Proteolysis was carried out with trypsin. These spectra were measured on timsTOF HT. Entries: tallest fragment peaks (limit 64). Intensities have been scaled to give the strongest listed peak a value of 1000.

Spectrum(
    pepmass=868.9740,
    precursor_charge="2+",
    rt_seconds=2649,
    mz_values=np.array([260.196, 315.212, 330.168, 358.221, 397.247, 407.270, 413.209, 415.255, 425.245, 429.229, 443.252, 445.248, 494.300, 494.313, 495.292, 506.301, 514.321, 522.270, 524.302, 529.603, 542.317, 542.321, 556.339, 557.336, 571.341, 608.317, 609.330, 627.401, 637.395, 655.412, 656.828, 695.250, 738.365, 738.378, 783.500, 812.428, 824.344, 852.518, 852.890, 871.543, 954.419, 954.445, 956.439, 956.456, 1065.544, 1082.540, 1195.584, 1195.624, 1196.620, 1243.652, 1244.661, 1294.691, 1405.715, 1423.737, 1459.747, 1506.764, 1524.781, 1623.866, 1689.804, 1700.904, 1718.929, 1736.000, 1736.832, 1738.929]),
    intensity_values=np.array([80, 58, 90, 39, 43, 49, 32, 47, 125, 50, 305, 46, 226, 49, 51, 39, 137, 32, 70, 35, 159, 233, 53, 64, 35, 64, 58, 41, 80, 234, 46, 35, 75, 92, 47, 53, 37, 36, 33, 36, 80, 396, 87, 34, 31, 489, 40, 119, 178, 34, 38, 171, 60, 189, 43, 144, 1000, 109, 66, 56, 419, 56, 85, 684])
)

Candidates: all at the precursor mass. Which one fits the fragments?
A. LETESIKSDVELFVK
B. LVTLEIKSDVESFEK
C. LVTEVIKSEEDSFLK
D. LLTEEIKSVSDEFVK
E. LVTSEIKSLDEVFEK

C (LVTEVIKSEEDSFLK). Number of matched b and y ions: 3 for A, 6 for B, 18 for C, 3 for D and 5 for E.

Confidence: 0.99
Labelled peaks: 260.196 -> y2, 330.168 -> int VTE, 407.270 -> y3, 415.255 -> a4, 425.245 -> b4-H2O, 443.252 -> b4, 494.300 -> y4, 514.321 -> a5, 524.302 -> b5-H2O, 542.317 -> b5, 609.330 -> y5, 637.395 -> b6-H2O, 655.412 -> b6, 656.828 -> b12-H2O++, 738.365 -> y6, 783.500 -> b7, 812.428 -> y14++, 852.518 -> b8-H2O, 954.445 -> y8, 1082.540 -> y9, 1195.624 -> y10, 1243.652 -> b11, 1244.661 -> b11 M+1, 1294.691 -> y11, 1405.715 -> y12-H2O, 1423.737 -> y12, 1459.747 -> b13-H2O, 1506.764 -> y13-H2O, 1524.781 -> y13, 1623.866 -> y14